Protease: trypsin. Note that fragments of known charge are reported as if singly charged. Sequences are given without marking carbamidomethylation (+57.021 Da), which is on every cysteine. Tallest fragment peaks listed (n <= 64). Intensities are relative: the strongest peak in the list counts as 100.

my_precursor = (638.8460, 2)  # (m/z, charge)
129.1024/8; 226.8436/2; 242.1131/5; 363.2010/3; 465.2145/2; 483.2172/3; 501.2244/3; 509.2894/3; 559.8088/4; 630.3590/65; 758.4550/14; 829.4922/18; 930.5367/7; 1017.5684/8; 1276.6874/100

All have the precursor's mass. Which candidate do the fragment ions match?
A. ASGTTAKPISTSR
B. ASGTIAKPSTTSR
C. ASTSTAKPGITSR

Answer C: ASTSTAKPGITSR. How many b and y ions match? 2 for A, 2 for B and 8 for C.

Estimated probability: 99%
Peaks accounted for:
| m/z | ion |
|---|---|
| 242.1131 | b3-H2O |
| 363.2010 | y3 |
| 501.2244 | b6-H2O |
| 509.2894 | y10²⁺ |
| 559.8088 | y11²⁺ |
| 630.3590 | y6 |
| 758.4550 | y7 |
| 829.4922 | y8 |
| 930.5367 | y9 |
| 1017.5684 | y10 |
| 1276.6874 | prec |